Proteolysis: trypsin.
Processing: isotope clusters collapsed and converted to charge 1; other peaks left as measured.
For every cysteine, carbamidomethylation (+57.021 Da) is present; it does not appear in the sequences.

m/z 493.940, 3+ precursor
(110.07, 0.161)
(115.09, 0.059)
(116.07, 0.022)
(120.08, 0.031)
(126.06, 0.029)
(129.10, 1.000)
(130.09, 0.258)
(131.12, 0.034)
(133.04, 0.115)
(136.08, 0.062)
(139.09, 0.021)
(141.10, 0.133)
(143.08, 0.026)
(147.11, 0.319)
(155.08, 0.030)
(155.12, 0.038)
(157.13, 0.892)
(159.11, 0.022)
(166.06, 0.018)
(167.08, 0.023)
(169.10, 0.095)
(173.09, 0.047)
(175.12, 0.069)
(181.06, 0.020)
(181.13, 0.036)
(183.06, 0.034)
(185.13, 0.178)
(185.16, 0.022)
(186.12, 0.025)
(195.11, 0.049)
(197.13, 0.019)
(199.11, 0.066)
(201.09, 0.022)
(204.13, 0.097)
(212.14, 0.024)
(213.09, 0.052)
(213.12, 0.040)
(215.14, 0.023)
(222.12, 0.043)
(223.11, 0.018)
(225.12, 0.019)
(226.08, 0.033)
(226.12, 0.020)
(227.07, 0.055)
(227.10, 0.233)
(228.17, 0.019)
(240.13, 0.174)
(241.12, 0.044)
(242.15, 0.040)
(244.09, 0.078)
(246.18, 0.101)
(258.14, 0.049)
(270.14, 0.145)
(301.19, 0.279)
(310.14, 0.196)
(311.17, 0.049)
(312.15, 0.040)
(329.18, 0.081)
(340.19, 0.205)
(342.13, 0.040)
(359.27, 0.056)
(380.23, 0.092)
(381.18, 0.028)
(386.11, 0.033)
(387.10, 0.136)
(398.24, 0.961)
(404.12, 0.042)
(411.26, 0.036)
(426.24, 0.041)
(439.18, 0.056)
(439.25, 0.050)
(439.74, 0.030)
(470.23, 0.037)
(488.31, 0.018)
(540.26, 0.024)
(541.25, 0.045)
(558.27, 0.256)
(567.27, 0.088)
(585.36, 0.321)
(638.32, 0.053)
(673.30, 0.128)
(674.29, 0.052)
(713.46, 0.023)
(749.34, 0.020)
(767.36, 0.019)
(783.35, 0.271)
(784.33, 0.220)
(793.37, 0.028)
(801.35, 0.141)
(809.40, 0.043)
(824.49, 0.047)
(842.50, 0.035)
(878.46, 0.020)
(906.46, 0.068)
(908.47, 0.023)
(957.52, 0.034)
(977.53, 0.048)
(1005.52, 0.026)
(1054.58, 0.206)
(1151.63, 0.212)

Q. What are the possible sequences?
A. KEAPPN[+0.9840]EKPEIVK (very high)

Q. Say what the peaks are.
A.
  129.10 y(1)-H2O+
  130.09 y(1)-NH3+
  147.11 y(1)+
  228.17 y(2)-H2O+
  240.13 b(2)-H2O+
  241.12 b(2)-NH3+
  246.18 y(2)+
  258.14 b(2)+
  301.19 a(3)+
  310.14 int PPN[+0.9840]
  311.17 b(3)-H2O+
  312.15 b(3)-NH3+
  329.18 b(3)+
  340.19 int PEI
  342.13 int PN[+0.9840]E
  359.27 y(3)+
  381.18 int APPN[+0.9840]
  398.24 a(4)+
  426.24 b(4)+
  439.18 int PPN[+0.9840]E
  439.25 int PEIV
  470.23 int PN[+0.9840]EK
  488.31 y(4)+
  567.27 int PPN[+0.9840]EK
  585.36 y(5)+
  638.32 b(6)+
  713.46 y(6)+
  749.34 b(7)-H2O+
  767.36 b(7)+
  824.49 y(7)-H2O+
  842.50 y(7)+
  957.52 y(8)+
  1054.58 y(9)+
  1151.63 y(10)+

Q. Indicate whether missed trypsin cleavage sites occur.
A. 1; cleavage was missed after K1.

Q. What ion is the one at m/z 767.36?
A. Identity of m/z 767.36: b(7)+ - the first 7 residues (KEAPPNE), charge 1+.

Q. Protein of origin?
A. 40S ribosomal protein S15 (LOC118274406, Q962R4, Spodoptera frugiperda), residues 67 to 79.

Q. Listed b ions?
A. b2, b3, b4, b6 and b7.